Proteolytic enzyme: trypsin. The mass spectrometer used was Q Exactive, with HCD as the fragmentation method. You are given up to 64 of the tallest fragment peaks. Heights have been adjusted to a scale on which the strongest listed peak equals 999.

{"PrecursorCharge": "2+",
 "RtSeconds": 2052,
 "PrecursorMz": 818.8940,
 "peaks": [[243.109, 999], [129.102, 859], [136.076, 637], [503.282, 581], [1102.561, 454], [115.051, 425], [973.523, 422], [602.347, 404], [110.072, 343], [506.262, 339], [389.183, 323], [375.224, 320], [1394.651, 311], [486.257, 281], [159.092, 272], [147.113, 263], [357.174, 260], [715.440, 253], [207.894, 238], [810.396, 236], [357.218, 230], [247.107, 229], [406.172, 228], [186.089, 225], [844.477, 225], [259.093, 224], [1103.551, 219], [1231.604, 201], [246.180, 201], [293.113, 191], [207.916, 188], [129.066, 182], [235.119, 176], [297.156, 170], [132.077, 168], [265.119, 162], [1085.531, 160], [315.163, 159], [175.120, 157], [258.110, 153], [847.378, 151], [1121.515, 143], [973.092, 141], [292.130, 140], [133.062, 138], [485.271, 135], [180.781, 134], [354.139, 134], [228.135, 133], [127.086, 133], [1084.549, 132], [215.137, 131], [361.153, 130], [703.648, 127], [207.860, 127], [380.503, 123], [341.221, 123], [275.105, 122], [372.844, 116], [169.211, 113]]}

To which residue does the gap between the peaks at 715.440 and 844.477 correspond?
With a residue mass of 129.043, glutamate (E) matches the gap of 129.037.

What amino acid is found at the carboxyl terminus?
Lysine, written K.

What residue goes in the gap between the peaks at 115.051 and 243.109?
Gap: 128.058 | Match: glutamine (Q) | Residue mass: 128.059

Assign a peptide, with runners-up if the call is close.
GGQYEEEELVQEVK - secure

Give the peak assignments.
b2+ at 115.051, y1-H2O+ at 129.102, imm Y at 136.076, y1+ at 147.113, int GQ at 186.089, int VQ at 228.135, b3+ at 243.109, y2+ at 246.180, int QE at 258.110, int EE at 259.093, int YE-CO at 265.119, int QY at 292.130, int YE at 293.113, int VQE at 357.174, y3-H2O+ at 357.218, y3+ at 375.224, b4+ at 406.172, y4-H2O+ at 485.271, y4-NH3+ at 486.257, y4+ at 503.282, y5+ at 602.347, y6+ at 715.440, y7+ at 844.477, y8+ at 973.523, y9-H2O+ at 1084.549, y9-NH3+ at 1085.531, y9+ at 1102.561, y10+ at 1231.604, y11+ at 1394.651

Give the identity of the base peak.
m/z 243.109: b3+, the first 3 residues (GGQ), charge 1+.

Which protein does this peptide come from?
AP-1 complex subunit gamma (VDGE_04592, A0A444S625), residues 495 to 508 (not unique: other genes encoding it, 1).

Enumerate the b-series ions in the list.
b2, b3 and b4.